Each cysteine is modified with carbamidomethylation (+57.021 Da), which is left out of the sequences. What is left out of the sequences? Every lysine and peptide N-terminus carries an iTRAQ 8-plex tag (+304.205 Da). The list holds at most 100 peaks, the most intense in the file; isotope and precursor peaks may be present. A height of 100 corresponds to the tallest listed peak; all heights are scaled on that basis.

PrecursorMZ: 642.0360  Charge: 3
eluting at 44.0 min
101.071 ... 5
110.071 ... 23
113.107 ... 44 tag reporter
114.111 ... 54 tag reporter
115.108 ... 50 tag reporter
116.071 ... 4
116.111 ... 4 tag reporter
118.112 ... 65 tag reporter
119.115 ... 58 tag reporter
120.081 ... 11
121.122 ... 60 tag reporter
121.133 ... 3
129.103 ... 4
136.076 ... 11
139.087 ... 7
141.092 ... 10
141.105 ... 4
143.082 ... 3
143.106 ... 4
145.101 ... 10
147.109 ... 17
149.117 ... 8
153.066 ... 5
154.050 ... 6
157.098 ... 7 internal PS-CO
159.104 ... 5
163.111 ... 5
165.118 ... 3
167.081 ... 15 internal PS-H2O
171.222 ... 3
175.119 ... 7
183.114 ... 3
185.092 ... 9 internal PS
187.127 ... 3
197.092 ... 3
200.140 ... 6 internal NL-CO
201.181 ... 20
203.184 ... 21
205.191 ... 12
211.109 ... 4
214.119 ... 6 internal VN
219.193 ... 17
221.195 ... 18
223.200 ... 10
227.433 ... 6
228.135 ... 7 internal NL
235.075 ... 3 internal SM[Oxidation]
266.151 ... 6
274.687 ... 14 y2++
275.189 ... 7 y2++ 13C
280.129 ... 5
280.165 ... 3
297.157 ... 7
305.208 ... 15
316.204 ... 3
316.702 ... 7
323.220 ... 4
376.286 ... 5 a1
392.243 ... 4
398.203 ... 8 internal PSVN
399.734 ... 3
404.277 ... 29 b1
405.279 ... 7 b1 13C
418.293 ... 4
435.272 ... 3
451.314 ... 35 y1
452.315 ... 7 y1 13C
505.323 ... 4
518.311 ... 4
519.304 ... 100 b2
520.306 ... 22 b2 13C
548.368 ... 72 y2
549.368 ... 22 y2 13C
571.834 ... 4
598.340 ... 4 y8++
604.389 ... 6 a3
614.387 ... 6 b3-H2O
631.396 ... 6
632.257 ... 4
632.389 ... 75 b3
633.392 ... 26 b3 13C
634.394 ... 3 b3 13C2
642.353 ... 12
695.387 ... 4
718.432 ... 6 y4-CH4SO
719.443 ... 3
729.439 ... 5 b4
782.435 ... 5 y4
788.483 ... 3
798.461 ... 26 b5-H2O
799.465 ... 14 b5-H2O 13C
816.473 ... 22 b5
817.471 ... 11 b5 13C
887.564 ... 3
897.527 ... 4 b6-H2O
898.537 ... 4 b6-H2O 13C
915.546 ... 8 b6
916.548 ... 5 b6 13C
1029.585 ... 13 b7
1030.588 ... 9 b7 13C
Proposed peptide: VDLPSVNLSM[Oxidation]PK
Confidence: 0.99
Modifications: oxidation on M10; Elemental formula: C71[13C]14H146N20[15N]2O25S; Precursor error: -5.1 ppm; Matched intensity: 71%; Cleavages seen: 10 of 11; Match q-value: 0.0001; Protein: AHNAK nucleoprotein (AHNAK, A0A452EQJ4); Precursor neutral mass: 1923.086 Da

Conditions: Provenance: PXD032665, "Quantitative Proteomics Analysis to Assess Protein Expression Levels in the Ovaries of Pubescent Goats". Source species: Capra hircus. Conditions of this sample: strain: Anhui white goat; material: ovary; itraq mix: prepubertal and pubertal ovaries. Digestion enzyme: trypsin. Instrument of acquisition: Q Exactive HF.